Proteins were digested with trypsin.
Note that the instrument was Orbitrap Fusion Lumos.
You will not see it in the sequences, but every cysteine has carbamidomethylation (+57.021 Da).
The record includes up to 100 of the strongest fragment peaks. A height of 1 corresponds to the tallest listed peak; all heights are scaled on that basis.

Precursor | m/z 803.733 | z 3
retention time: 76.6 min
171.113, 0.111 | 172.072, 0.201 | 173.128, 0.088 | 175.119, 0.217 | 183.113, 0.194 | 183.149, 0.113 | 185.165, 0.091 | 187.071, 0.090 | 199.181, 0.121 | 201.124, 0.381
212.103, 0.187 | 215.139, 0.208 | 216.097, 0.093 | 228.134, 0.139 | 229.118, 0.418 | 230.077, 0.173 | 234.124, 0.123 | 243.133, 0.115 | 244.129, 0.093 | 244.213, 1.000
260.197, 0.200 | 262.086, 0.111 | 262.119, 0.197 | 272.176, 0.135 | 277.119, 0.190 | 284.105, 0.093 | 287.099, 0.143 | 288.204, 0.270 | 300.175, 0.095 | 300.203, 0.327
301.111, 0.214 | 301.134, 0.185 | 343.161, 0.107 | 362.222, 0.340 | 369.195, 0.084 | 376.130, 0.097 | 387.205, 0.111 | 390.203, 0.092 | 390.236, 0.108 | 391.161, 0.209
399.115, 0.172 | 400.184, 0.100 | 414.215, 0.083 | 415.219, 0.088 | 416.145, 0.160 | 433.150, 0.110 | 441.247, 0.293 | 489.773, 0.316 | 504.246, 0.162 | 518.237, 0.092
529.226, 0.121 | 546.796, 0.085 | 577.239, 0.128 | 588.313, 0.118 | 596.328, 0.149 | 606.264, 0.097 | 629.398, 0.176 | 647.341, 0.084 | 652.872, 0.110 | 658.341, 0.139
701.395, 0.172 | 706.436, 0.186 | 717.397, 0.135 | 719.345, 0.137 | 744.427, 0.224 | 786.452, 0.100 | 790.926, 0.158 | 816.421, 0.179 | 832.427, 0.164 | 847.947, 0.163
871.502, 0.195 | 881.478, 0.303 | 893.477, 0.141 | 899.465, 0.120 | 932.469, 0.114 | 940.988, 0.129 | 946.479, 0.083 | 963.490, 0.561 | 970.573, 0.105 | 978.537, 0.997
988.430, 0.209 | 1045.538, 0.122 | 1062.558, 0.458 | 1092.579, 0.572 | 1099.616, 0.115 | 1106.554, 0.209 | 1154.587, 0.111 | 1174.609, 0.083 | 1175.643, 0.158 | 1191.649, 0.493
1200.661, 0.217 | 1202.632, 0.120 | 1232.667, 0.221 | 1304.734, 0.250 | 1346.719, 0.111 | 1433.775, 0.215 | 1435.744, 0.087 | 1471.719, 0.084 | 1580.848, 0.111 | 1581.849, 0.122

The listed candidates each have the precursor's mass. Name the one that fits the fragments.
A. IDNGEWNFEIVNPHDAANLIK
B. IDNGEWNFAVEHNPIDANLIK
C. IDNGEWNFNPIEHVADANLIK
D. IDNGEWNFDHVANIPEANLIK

Final answer: A, IDNGEWNFEIVNPHDAANLIK. Number of matched b and y ions: 23 for A, 11 for B, 12 for C and 11 for D.

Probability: 99%
Interpreted peaks: 978.537 (y(9)); 1092.579 (y(10)); 1191.649 (y(11)); 229.118 (b(2)); 201.124 (a(2)); 489.773 (y(9)(2+)); 881.478 (y(8)); 441.247 (y(8)(2+)); 1304.734 (y(12)); 744.427 (y(7)); 1433.775 (y(13)); 391.161 (internal NFE); 260.197 (y(2)); 629.398 (y(6)); 847.947 (y(15)(2+)); 504.246 (internal NFEI); 416.145 (internal DNGE); 790.926 (y(14)(2+)); 596.328 (y(11)(2+)); 287.099 (internal DNG); 717.397 (y(13)(2+)); 940.988 (y(16)(2+)); 577.239 (internal EWNF); 1581.849 (y(14) iso1); 529.226 (b(5)); 932.469 (y(16)-NH3(2+)); 1580.848 (y(14)); 652.872 (y(12)(2+)); 343.161 (b(3)); 400.184 (b(4)); 606.264 (internal PHDAAN); 390.203 (internal FEI); 546.796 (y(10)(2+))